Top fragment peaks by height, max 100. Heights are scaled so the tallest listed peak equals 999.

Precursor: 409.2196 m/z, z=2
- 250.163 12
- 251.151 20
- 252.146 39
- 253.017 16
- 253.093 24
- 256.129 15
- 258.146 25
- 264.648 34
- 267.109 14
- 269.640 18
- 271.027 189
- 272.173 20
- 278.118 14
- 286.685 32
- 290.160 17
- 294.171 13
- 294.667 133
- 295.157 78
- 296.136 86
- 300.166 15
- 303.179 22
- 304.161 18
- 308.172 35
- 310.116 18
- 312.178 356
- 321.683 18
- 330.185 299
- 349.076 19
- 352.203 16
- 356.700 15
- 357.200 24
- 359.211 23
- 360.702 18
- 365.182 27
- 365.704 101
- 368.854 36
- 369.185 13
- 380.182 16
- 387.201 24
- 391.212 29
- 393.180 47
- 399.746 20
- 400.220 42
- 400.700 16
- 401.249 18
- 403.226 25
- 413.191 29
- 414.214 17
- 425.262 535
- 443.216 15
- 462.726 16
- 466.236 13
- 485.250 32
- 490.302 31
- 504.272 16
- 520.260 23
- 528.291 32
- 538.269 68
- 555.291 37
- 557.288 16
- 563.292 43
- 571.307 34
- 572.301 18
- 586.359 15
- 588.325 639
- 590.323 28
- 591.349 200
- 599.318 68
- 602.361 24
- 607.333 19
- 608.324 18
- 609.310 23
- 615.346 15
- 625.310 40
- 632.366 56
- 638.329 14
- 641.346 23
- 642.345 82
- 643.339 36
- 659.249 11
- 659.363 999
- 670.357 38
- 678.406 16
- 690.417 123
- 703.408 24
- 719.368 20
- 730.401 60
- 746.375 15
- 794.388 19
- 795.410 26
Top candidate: SAAYIHR
Reliability: 0.99
Not ruled out: n/a
Modifications: none
Mass error: +0.5 ppm
Explained intensity: 58%
Cleavages seen: 5 of 6
Observed mass: 816.425 Da
Assignments:
- 251.15: IH internal
- 294.67: y4²⁺
- 312.18: y2
- 330.19: y5²⁺
- 365.18: a4
- 365.70: y6²⁺
- 393.18: b4
- 414.21: YIH internal
- 425.26: y3
- 485.25: AYIH internal
- 588.33: y4
- 625.31: b6-H2O
- 659.36: y5
- 730.40: y6

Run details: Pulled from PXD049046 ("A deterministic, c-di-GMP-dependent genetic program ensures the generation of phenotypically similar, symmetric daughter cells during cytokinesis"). The sample analysed here came from Myxococcus xanthus. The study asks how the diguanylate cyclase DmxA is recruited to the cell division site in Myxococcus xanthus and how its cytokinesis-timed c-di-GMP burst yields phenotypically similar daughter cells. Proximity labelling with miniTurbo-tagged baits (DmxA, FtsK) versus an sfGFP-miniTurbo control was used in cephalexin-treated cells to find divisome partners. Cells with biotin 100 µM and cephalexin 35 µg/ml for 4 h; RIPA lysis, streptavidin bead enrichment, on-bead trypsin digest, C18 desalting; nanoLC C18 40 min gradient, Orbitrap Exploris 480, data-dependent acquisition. Experimental condition: material: cells; treatment: biotin 100 µM and cephalexin 35 µg/ml; time: 4 h; medium: 1% CTT liquid medium; extract: streptavidin enrichment of biotinylated proteins, on-bead tryptic digest. Proteolysis was carried out with trypsin. Measured on Orbitrap Exploris 480 (HCD).